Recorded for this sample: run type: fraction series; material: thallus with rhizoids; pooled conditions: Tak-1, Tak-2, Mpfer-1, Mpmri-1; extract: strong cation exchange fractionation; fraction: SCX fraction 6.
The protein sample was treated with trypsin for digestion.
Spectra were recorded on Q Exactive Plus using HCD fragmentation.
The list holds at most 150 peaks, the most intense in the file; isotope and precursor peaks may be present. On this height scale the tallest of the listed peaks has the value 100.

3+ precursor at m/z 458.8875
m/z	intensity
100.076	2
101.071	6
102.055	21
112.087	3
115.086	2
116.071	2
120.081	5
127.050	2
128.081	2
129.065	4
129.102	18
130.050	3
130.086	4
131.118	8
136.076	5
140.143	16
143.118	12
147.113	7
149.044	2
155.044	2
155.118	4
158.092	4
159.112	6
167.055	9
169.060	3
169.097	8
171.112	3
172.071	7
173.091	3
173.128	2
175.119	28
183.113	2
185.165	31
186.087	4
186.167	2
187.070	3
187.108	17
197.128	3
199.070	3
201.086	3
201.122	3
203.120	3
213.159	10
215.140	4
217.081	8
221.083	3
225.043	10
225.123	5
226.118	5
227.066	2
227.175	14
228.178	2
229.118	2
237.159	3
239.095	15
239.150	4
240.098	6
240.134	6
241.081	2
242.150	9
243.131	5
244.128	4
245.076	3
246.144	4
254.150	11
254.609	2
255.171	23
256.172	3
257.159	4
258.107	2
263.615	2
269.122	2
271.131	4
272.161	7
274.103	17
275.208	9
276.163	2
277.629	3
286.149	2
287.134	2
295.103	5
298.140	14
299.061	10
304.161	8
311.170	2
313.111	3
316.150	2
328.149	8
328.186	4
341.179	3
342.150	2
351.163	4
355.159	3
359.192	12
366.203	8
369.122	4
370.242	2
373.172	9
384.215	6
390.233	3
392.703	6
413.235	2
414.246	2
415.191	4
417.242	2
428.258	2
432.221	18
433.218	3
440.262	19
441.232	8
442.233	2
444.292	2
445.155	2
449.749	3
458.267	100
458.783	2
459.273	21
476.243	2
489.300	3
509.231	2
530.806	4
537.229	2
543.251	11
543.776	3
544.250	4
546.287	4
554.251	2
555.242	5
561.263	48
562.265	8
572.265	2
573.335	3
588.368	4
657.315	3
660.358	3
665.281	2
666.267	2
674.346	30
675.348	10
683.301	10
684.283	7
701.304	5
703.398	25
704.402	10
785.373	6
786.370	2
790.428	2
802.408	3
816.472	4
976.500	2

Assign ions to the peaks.
y1 (175.119) | y2 (304.161) | y3 (432.221) | y4 (561.263) | y5 (674.346) | b2 (257.159) | b5 (572.265) | b6 (701.304) | b6^2 (351.163) | y1-NH3 (158.092) | y2-H2O (286.149) | y2-NH3 (287.134) | y3-NH3 (415.191) | y4-H2O (543.251) | y5-NH3 (657.315) | y6-H2O (785.373) | b2-H2O (239.150) | b2-NH3 (240.134) | b3-NH3 (311.170) | b5-H2O (554.251) | b5-NH3 (555.242) | b5-H2O^2 (277.629) | b6-H2O (683.301) | b6-NH3 (684.283) | b6-H2O^2 (342.150) | a1 (101.071) | int(AEDE) (445.155) | immonium E (102.055) | immonium R-NH3 (112.087) | y4-H2O iso1 (544.250) | y4 iso1 (562.265) | y5 iso1 (675.348) | y6-H2O iso1 (786.370)

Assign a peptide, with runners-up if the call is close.
QKAEDEIEQER 0.99